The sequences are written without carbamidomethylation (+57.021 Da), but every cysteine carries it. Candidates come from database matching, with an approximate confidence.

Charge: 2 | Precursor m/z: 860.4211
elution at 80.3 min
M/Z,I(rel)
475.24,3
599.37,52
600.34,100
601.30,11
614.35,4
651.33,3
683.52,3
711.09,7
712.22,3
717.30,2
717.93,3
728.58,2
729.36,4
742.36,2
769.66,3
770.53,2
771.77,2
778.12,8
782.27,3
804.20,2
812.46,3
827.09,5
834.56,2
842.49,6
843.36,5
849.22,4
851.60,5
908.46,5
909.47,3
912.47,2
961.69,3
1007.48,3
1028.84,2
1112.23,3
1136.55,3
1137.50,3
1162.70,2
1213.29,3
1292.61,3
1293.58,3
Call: LWQGVEVGEAGQGKDF, probability 90%
Mass error: +0.7 ppm
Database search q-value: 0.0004
From protein: Basement membrane-specific heparan sulfate proteoglycan core protein (HSPG2, P98160)
Species: Homo sapiens
Residues whose order the peaks leave open: L1-Q3, G4-V5, G8-A10, G11-F16
What each peak is:
- 651.33: y(6)
- 812.46: b(7)
- 908.46: y(9)
- 909.47: y(9) isotope
- 1007.48: y(10)
- 1136.55: y(11)
- 1137.50: y(11) isotope
- 1292.61: y(13)
- 1293.58: b(13)-H2O

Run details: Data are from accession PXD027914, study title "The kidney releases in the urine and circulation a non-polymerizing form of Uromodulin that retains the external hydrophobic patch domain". Species sampled: Homo sapiens. Experimental condition: method: Orbitrap Fusion Lumos, chymotrypsin digest, CID. The digestion used chymotrypsin. Acquired with CID fragmentation. Low-resolution MS/MS; allow 0.5 m/z on fragment masses.